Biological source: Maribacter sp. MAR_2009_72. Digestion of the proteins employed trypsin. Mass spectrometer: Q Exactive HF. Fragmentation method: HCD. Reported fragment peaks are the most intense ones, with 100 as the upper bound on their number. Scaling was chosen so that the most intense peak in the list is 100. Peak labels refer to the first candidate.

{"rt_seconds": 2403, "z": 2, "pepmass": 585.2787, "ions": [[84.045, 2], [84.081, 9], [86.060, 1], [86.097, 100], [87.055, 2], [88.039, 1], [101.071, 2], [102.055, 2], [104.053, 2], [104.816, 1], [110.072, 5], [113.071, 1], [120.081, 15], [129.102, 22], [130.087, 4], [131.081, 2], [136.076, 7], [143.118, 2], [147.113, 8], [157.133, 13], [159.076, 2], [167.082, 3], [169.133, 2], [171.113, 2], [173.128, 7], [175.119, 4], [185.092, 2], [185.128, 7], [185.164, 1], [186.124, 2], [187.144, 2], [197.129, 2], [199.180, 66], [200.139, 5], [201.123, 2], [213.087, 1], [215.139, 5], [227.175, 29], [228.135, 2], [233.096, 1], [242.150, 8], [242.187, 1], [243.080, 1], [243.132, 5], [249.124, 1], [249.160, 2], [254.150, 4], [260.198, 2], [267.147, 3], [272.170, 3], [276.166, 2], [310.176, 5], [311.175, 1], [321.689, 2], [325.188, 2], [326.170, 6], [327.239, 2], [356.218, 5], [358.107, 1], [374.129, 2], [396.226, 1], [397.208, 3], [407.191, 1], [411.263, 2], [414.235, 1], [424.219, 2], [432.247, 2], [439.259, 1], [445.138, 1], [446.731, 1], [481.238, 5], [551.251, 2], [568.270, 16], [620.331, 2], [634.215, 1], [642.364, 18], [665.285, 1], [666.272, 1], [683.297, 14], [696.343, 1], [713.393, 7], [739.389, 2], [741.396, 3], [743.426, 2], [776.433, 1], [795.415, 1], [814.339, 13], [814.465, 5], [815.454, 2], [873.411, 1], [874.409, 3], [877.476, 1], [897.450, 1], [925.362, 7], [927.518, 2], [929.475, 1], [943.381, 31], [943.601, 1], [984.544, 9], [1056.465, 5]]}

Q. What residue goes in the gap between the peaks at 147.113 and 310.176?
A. For a gap of 163.063, the match is tyrosine (Y), with residue mass 163.063.

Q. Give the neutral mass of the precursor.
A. Multiplying (m/z − 1.00728) by 2 gives a neutral mass of 1168.543 Da.

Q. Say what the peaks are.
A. 147.113 is y1 +K, 310.176 is y2 +Y, 424.219 is y3 +N, 481.238 is y4 +G, 568.270 is y5 +S, 683.297 is y6 +D, 814.339 is y7 +M, 943.381 is y8 +E, 1056.465 is y9 +L, 227.175 is b2 +LL, 356.218 is b3 +E, 129.102 is y1-H2O, 130.087 is y1-NH3, 407.191 is y3-NH3, 665.285 is y6-H2O, 666.272 is y6-NH3, 925.362 is y8-H2O, 199.180 is a2, 215.139 is internal-LE-CO, 243.132 is internal-LE, 374.129 is internal-DSGN, 84.045 is imm. E-H2O, 84.081 is imm. K-NH3, 86.097 is imm. L/I, 87.055 is imm. N, 88.039 is imm. D, 102.055 is imm. E, 104.053 is imm. M, 136.076 is imm. Y

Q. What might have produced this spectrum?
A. LLEMDSGNYK
Match confidence: 99%
Probably mixed in: AIGLTAPAVAER, charge 2, m/z 584.84; its peaks: 175.119 is y1, 185.128 is b2, 242.150 is b3, 713.393 is y7, 927.518 is y9, 984.544 is y10